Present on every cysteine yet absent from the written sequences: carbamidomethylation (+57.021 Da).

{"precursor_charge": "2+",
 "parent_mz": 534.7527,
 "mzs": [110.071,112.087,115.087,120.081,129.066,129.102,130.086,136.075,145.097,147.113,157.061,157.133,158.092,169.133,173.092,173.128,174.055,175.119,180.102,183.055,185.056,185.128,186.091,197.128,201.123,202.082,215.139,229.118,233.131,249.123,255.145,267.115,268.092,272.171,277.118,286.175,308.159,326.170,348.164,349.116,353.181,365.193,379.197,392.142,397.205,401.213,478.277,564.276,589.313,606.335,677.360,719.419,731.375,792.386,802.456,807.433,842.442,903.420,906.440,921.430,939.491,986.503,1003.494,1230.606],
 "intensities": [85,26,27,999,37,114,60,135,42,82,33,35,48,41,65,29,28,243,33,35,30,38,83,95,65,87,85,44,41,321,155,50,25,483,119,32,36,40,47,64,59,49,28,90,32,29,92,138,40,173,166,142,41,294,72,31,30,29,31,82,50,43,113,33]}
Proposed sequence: FEDLYEPR (confidence 99%)
Modified residues: none; Molecular formula: C49H69N11O16; Calculated monoisotopic mass: 1067.4924 Da; Error: -1.4 ppm; Share of listed intensity explained: 58%; Bond coverage: 7 of 7; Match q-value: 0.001; Observed mass: 1067.491 Da
Ions assigned: 120.081 [immonium F]; 272.171 [y2+]; 249.123 [a2+]; 792.386 [y6+]; 175.119 [y1+]; 677.360 [y5+]; 255.145 [y2-NH3+]; 564.276 [y4+]; 136.075 [immonium Y]; 277.118 [b2+]; 392.142 [b3+]; 921.430 [y7+]; 201.123 [internal DL-CO]; 158.092 [y1-NH3+]; 229.118 [internal DL]; 401.213 [y3+]; 903.420 [y7-H2O+]; 112.087 [immonium R-NH3]

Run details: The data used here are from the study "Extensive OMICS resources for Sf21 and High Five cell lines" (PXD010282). Species listed for the study: Spodoptera frugiperda and Trichoplusia ni. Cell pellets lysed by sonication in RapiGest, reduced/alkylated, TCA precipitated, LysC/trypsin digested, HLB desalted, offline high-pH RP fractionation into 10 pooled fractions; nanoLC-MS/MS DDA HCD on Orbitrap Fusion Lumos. Proteolysis was carried out with trypsin. Processing: isotope clusters collapsed and converted to charge 1; other peaks left as measured.